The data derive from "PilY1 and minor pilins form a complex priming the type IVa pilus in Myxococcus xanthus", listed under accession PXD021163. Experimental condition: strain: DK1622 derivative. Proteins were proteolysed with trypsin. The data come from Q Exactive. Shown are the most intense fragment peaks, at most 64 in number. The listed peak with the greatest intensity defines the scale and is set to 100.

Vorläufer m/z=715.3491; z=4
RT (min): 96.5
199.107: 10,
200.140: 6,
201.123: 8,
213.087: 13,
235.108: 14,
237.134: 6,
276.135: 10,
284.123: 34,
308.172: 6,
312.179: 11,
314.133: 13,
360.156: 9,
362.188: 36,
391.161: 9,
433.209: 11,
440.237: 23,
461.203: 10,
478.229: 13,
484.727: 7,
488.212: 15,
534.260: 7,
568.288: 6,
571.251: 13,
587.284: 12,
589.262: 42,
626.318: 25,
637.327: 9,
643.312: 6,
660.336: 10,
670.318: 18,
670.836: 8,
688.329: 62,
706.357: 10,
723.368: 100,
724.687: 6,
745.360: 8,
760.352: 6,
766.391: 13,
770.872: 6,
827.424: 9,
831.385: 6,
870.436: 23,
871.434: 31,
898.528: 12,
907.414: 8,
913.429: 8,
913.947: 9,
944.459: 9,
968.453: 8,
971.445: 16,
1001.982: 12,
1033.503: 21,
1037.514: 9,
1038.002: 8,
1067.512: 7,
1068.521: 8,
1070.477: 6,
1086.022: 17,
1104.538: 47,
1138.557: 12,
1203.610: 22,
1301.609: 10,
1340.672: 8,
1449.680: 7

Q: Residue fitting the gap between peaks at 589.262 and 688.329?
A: The difference is 99.067, which corresponds to valine (V), residue mass 99.068.

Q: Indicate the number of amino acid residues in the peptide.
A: The peptide is 24 residues long.

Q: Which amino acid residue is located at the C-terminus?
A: Arginine [R].

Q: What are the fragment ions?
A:
  723.368 y5
  688.329 b6
  1104.538 y8
  589.262 b5
  362.188 y5^2+
  284.123 int(PAD)
  626.318 y4
  870.436 y6
  440.237 y3
  1203.610 y9
  1033.503 y7
  670.318 b6-18
  1086.022 y18^2+
  971.445 b9
  488.212 int(PDFQ)
  235.108 int(FS)
  213.087 int(PD)
  314.133 b3
  571.251 b5-18
  1001.982 y16^2+
  587.284 int(PDFQV)
  312.179 y2
  433.209 a4
  461.203 b4
  660.336 a6
  706.357 y11^2+
  1301.609 b12-17
  276.135 int(FQ)
  199.107 b2
  391.161 int(DFQ)
  827.424 y13^2+
  944.459 y15^2+
  1037.514 y17^2+
  360.156 int(PDF)
  1340.672 y10
  913.429 b17^2+
  1068.521 b19^2+
  670.836 y10^2+
  201.123 int(SL)
  237.134 int(HV)
  308.172 int(AHV)
  770.872 y12^2+

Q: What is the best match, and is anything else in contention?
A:
- TPDFQVPADFSLEAHVAYFPWQHR [confident, 99%]

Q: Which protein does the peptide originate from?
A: Uncharacterized protein (MXAN_1359, Q1DCK7), residues 226 to 249.